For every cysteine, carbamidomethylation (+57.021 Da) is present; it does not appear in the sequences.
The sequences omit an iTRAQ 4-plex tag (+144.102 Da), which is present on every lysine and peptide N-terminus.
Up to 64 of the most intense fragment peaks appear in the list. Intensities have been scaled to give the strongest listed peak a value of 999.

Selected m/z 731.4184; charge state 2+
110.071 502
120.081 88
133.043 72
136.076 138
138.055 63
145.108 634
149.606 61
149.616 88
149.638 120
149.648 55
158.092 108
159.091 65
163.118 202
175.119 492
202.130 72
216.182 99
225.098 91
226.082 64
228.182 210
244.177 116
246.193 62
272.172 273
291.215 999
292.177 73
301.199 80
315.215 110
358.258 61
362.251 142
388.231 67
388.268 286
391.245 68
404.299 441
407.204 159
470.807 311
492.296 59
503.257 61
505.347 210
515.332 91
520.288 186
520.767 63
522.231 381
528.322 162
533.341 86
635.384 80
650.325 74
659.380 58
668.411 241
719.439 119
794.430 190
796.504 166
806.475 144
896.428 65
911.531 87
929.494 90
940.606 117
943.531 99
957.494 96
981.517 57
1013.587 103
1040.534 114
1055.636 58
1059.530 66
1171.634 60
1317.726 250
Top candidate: FDDKYTLK
Match confidence: 0.99
Modifications: only the fixed ones; Elemental formula: C60[13C]9H108N13[15N]3O18; Calculated monoisotopic mass: 1460.8241 Da; Error: -1.2 ppm; Matched intensity: 46%; Bond coverage: 7 of 7; Protein: Signal peptidase complex subunit 2 (Spcs2, Q9CYN2); Residues: 166-173; Taxon: Mus musculus; Neutral mass: 1460.822 Da; Residues the ladder does not order: none
Peak annotations: 120.081 [F immonium]; 136.076 [Y immonium]; 145.108 [tag ion]; 291.215 [y1]; 292.177 [b1]; 404.299 [y2]; 407.204 [b2]; 470.807 [y5^2]; 503.257 [int DDK]; 505.347 [y3]; 520.767 [b6-H2O^2]; 522.231 [b3]; 528.322 [y6^2]; 668.411 [y4]; 794.430 [b4]; 929.494 [a5]; 940.606 [y5]; 957.494 [b5]; 1040.534 [b6-H2O]; 1055.636 [y6]; 1171.634 [b7]

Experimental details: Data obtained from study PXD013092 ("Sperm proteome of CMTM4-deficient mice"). Material from Mus musculus was analysed. The sample: material: sperm; itraq mix: Cmtm4 knockout and wild type. Digestion enzyme: trypsin. Spectrometer: Q Exactive.